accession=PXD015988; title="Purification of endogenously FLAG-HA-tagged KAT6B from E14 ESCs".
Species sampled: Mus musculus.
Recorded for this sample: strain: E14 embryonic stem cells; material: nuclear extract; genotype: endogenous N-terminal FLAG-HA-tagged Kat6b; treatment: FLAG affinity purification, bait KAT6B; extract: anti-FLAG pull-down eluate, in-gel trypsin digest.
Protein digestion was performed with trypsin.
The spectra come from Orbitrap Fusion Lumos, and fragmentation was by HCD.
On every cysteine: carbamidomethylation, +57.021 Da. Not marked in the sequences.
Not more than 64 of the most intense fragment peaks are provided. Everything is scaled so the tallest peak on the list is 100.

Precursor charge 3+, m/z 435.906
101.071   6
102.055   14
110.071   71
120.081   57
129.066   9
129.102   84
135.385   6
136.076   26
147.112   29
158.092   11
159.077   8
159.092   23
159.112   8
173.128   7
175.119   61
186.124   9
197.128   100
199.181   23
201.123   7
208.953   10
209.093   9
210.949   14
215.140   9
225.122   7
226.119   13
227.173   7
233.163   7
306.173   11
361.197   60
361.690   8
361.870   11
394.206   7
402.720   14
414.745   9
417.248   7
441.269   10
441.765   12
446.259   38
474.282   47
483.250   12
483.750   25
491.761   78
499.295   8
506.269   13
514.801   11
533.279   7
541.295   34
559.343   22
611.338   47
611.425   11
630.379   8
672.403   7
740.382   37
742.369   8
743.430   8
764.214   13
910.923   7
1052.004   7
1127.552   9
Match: [-17.0265]-QLVNKEHLWR, 99%
Calculated mass: 1304.6990 Da | Bonds covered: 7 of 9 | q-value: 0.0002 | Protein match: Telomere-associated protein RIF1 (Rif1, Q6PR54) | Location: 635-644 | Organism: Mus musculus | Stretches of unproven order: Q1-L2, N4-K5
Fragment assignments: imm Q 101.071 | imm E 102.055 | imm H 110.071 | y1-NH3 158.092 | imm W 159.092 | y1 175.119 | a2 197.128 | b2 225.122 | y4²⁺ 306.173 | y2 361.197 | y5-H2O²⁺ 361.690 | y3 474.282 | y7-NH3²⁺ 483.250 | y7²⁺ 491.761 | y8²⁺ 541.295 | y4 611.338 | y5 740.382